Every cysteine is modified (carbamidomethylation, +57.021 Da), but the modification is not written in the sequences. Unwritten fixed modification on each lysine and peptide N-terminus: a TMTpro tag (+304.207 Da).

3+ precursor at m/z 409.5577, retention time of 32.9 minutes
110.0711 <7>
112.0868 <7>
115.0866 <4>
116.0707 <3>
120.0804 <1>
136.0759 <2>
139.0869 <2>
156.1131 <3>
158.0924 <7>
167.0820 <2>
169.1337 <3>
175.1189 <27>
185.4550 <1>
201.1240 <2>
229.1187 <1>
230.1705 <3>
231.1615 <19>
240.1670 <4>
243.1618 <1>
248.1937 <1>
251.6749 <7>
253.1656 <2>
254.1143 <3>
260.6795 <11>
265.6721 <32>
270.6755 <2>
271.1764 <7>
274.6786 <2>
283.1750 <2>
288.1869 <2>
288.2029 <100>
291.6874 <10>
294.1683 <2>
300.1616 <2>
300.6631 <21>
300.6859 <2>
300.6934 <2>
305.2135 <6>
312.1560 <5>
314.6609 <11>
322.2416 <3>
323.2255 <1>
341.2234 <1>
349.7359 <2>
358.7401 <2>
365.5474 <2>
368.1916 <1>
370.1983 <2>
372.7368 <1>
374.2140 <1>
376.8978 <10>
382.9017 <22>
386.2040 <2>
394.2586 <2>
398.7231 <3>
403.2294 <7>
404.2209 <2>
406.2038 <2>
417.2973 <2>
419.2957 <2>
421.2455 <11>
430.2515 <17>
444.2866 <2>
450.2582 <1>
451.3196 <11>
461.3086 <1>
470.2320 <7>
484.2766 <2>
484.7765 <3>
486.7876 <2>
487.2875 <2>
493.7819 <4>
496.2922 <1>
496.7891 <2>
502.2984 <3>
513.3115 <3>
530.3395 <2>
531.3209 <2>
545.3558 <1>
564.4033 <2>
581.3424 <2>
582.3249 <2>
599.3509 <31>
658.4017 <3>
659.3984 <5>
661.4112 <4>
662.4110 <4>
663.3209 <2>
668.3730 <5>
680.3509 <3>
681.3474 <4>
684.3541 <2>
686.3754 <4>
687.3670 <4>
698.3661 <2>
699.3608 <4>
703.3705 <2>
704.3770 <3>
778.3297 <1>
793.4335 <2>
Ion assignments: 175.12 [y1 +R]; 288.20 [y2 +L]; 403.23 [y3 +D]; 502.30 [y4 +V]; 599.35 [y5 +P]; 231.16 [b1^2+ +R]; 314.66 [b2^2+ +S[+79.9663]]; 470.23 [b5^2+ +PVD]; 158.09 [y1-NH3]; 271.18 [y2-NH3]; 386.20 [y3-NH3]; 581.34 [y5-H2O]; 582.32 [y5-NH3]; 668.37 [y6-H3PO4]; 530.34 [b2-H3PO4]; 265.67 [b2-H3PO4^2+]; 421.25 [b5-H3PO4^2+]; 376.90 [precursor-H3PO4^3+]; 201.12 [internal-DL-CO]; 229.12 [internal-DL]; 312.16 [internal-PVD]; 112.09 [R-NH3 immonium]; 305.21 [whole tag]
Possible peptides:
- RS[+79.9663]PVDLR [99%]
Monoisotopic mass: 1225.6505 Da; Intensity explained: 53%; Termini: one end was not made by the enzyme; Order not fixed by the main ion series: none

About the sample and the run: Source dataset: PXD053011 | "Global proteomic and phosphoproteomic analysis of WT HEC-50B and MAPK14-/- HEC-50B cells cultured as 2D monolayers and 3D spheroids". Organism(s): Homo sapiens. The sample: strain: HEC-50B; material: cells; time: 12 days culture; extract: phosphopeptides (Fe-NTA enrichment); mixed conditions: wild type and MAPK14 knockout, 2D monolayer and 3D spheroid; fraction: 2. Proteins were proteolysed with trypsin. These are HCD spectra acquired on Orbitrap Exploris 480.